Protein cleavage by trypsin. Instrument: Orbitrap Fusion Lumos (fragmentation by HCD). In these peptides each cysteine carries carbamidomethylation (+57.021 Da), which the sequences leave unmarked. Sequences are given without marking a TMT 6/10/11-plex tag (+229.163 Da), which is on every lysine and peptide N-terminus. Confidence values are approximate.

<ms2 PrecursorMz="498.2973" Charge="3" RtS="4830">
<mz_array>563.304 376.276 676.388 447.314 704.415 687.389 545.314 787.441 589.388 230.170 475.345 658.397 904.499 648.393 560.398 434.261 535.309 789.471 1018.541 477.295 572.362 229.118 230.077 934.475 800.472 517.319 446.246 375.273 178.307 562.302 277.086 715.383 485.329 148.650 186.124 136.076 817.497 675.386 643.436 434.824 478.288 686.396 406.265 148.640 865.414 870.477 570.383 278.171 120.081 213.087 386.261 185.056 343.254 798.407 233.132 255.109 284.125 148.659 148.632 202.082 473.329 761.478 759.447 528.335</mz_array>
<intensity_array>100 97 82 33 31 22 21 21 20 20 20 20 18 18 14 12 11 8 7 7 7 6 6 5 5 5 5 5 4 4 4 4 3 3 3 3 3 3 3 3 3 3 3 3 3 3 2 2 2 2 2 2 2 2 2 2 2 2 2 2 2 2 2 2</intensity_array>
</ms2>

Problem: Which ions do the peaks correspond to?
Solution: 120.081 = imm. F | 202.082 = internal DN-CO | 229.118 = internal ID | 230.077 = internal DN | 230.170 = intact tag | 376.276 = y1 | 406.265 = a2 | 434.261 = b2 | 475.345 = y2 | 535.309 = a3 | 563.304 = b3 | 572.362 = y3-NH3 | 589.388 = y3 | 648.393 = a4 | 676.388 = b4 | 687.389 = y4-NH3 | 704.415 = y4 | 761.478 = a5 | 789.471 = b5 | 800.472 = y5-NH3 | 817.497 = y5 | 904.499 = b6 | 1018.541 = b7

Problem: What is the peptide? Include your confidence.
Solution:
  GFEIIDNVK (prob. 99%)

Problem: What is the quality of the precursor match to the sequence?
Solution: The theoretical m/z is 498.2974, which gives an error of -0.1 ppm.

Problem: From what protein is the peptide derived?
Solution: Peroxidase 56 (PER56, Q9LXG3), residues 104 to 112.

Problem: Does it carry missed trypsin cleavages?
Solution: No site was missed.